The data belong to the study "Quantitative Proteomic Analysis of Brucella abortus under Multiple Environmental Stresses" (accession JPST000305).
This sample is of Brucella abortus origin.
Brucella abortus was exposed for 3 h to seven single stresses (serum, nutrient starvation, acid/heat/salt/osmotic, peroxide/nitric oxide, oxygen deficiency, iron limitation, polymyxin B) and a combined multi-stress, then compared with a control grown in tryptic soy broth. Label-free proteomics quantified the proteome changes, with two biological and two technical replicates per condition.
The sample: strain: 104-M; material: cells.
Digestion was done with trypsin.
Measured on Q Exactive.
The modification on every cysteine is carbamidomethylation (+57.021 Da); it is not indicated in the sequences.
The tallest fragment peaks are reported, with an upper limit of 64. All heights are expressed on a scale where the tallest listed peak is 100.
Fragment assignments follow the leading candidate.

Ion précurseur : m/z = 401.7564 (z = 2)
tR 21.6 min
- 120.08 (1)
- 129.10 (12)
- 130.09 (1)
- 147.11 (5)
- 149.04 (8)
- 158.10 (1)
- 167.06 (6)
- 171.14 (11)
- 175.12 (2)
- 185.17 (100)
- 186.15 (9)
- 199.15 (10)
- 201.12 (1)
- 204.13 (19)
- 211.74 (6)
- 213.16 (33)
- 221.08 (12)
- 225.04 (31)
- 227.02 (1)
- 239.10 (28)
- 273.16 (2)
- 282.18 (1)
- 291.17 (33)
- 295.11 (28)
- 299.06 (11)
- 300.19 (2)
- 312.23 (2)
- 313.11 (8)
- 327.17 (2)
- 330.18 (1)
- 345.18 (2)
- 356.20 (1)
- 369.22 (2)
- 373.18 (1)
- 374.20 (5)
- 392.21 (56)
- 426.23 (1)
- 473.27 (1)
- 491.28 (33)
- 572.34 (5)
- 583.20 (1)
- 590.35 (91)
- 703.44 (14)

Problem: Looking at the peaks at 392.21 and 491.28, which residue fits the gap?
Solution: The gap is 99.07, which matches valine (V), residue mass 99.07.

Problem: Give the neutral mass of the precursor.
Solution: Subtract 1.00728 from the m/z and multiply the result by 2: 801.498 Da.

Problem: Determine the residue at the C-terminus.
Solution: The residue is lysine (K).

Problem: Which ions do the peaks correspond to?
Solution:
147.11  y1 +K
204.13  y2 +G
291.17  y3 +S
392.21  y4 +T
491.28  y5 +V
590.35  y6 +V
703.44  y7 +I
213.16  b2 +VI
312.23  b3 +V
129.10  y1-H2O
130.09  y1-NH3
273.16  y3-H2O
374.20  y4-H2O
473.27  y5-H2O
572.34  y6-H2O
185.17  a2
199.15  internal-VV
201.12  internal-VT
282.18  internal-VVT-H2O
300.19  internal-VVT
345.18  internal-VTSG

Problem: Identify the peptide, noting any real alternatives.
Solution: VIVVTSGK [near certain, 99%]

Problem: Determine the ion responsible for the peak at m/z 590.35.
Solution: m/z 590.35 = y6; the last 6 residues (VVTSGK), charge 1+.